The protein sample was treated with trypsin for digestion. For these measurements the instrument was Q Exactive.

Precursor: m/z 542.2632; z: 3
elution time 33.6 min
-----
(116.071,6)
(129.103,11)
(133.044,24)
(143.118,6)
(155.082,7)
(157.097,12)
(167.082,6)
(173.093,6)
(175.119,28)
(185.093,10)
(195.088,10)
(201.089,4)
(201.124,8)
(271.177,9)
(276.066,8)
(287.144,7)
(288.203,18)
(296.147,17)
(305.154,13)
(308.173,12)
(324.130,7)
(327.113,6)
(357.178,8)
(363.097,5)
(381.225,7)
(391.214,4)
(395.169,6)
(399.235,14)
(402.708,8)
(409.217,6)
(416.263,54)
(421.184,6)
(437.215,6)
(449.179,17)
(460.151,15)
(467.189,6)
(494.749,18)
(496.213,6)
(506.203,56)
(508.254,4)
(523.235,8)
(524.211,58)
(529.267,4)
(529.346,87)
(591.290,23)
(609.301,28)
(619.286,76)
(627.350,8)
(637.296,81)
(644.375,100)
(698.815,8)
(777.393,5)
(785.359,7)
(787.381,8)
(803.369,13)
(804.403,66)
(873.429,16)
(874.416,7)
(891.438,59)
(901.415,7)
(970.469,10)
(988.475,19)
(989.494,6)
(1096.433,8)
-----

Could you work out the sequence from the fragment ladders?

Precursor m/z 542.2632, charge 3+, neutral mass 1623.768 Da.

The y series goes from the C-terminus, and its starting value is water plus a proton (19.018):
y1 175.119: +156.101 = R
y2 288.203: +113.084 = L/I
y3 416.263: +128.060 = Q
y4 529.346: +113.083 = L/I
y5 644.375: +115.029 = D
y6 804.403: +160.028 = C(+57.02)
y7 891.438: +87.035 = S
Spacing between the final y ion and MH+: 733.34 = a stretch that the mass alone does not identify

b ions in order from the N-terminus, measured from a proton (1.007):
b2 201.089: +200.082 = maybe A + E; order not shown
b4 467.189: +266.100 = maybe E + H; order not shown
b5 524.211: +57.022 = G
b6 637.296: +113.085 = L/I
b? 1096.433: +459.137 = a stretch that the mass alone does not identify

Between the cleavages of b 637.296 and y 891.438, by the precursor mass: 97.05 = P

What the steps support is [200.082 Da][266.100 Da]GLPSC(cam)DLQLR; they leave the rest open. Each L may be isoleucine.

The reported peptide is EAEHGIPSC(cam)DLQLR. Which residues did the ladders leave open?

EA accounts for the 200.082 gap (calc. 200.080).
EH accounts for the 266.100 gap (calc. 266.102).
Its calculated mass is 1623.768 Da, and the precursor gives 1623.768.

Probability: 99%
Peaks accounted for: {"y_1": 175.12, "y_2": 288.20, "y_3": 416.26, "y_4": 529.35, "y_5": 644.38, "y_6": 804.40, "y_6++": 402.71, "y_7": 891.44, "y_8++": 494.75, "b_2": 201.09, "b_4": 467.19, "b_5": 524.21, "b_6": 637.30, "b_10": 1096.43, "y_2-NH3": 271.18, "y_3-NH3": 399.24, "y_5-NH3": 627.35, "y_6-NH3": 787.38, "y_7-H2O": 873.43, "y_7-NH3": 874.42, "y_7-H2O++": 437.22, "b_4-H2O": 449.18, "b_5-H2O": 506.20, "b_6-H2O": 619.29, "b_8-H2O": 803.37, "a_2": 173.09, "a_5": 496.21, "a_6": 609.30, "int. PS-CO": 157.10, "int. PS-H2O": 167.08, "int. PS": 185.09, "int. HG": 195.09, "int. C(cam)D": 276.07, "int. HGI": 308.17, "int. EHG": 324.13, "int. DLQ": 357.18, "int. SC(cam)D": 363.10, "int. AEHG": 395.17, "int. PSC(cam)D": 460.15, "imm. C(cam)": 133.04}